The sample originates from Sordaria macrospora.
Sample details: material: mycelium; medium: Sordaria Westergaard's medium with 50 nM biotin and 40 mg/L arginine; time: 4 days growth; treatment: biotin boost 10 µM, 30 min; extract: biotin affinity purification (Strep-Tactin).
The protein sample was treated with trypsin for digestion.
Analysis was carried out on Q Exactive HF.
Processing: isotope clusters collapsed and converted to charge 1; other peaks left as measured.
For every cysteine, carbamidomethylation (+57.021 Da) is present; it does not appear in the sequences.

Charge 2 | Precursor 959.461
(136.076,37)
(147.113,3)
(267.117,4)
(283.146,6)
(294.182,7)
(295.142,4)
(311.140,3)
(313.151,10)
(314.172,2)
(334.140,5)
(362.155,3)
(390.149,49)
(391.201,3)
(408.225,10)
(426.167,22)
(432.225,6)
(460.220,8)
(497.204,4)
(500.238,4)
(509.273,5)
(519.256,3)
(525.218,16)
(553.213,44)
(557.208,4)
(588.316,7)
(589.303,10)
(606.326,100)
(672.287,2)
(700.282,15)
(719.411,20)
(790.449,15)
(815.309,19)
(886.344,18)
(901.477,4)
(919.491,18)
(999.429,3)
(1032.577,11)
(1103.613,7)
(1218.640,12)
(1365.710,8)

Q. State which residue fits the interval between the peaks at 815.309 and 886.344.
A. Observed 71.035, residue mass 71.037, matched to alanine (A).

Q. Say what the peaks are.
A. y1 at 147.113, y2 at 294.182, y3 at 408.225, y4 at 509.273, y5 at 606.326, y6 at 719.411, y7 at 790.449, y8 at 919.491, y9 at 1032.577, y10 at 1103.613, y11 at 1218.640, y12 at 1365.710, b3 at 390.149, b4 at 553.213, b5 at 700.282, b6 at 815.309, b7 at 886.344, b8 at 999.429, y3-NH3 at 391.201, y5-H2O at 588.316, y5-NH3 at 589.303, y8-H2O at 901.477, a3 at 362.155, a4 at 525.218, a5 at 672.287, internal-YF-CO at 283.146, internal-PTN-H2O at 295.142, internal-YF at 311.140, internal-PTN at 313.151, internal-ALE at 314.172, internal-FDA at 334.140, internal-YFD at 426.167, internal-PTNF at 460.220, internal-YFDA at 497.204, internal-MYFD at 557.208, imm Y at 136.076

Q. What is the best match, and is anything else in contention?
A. (pyro)-QFMYFDALEALPTNFK
Certainty: 99%
Other possibilities: none found

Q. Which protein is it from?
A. Ubiquitin-activating enzyme E1 1 (SMACR_01774, A0A8S9A3E3), residues 398 to 413.